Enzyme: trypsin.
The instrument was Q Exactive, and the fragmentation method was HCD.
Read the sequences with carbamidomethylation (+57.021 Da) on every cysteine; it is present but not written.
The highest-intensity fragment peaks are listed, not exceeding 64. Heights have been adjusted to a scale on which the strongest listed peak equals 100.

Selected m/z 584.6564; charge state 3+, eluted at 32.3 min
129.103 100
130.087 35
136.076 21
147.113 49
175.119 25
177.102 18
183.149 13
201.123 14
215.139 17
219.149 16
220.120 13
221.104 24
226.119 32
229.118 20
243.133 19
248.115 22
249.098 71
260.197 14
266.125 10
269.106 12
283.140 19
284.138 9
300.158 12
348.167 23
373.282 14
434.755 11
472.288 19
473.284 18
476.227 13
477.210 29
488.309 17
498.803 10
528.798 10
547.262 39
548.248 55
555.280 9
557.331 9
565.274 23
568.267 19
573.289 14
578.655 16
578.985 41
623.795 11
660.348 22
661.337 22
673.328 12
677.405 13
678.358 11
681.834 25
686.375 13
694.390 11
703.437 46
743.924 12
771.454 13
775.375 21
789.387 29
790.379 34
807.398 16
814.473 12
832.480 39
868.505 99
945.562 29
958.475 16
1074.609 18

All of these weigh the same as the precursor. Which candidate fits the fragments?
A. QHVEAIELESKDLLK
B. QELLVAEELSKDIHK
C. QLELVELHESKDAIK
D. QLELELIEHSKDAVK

A. The matched b and y ions number 16 for A, 2 for B, 2 for C and 1 for D.

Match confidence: 99%
Peak annotations: y1-H2O at 129.10, b2-NH3 at 249.10, b5-NH3 at 548.25, y1 at 147.11, y6 at 703.44, prec-NH3+++ at 578.99, b5-H2O at 547.26, y7 at 832.48, y1-NH3 at 130.09, b7-NH3 at 790.38, b7-H2O at 789.39, y8 at 945.56, b4-NH3 at 477.21, b12-NH3++ at 681.83, b3-NH3 at 348.17, b5 at 565.27, b6-H2O at 660.35, b6-NH3 at 661.34, b2-H2O at 248.12, internal VE at 229.12, b5++ at 283.14, internal IE at 243.13, y8++ at 473.28, y9 at 1074.61, internal IE-CO at 215.14, y4 at 488.31, prec-H2O+++ at 578.66, b7 at 807.40, y3 at 373.28, internal VE-CO at 201.12, y2 at 260.20, b4-H2O at 476.23, y7-H2O at 814.47, internal VEA at 300.16, y13++ at 743.92, y12++ at 694.39, b6 at 678.36, b2 at 266.13, y9-H2O++ at 528.80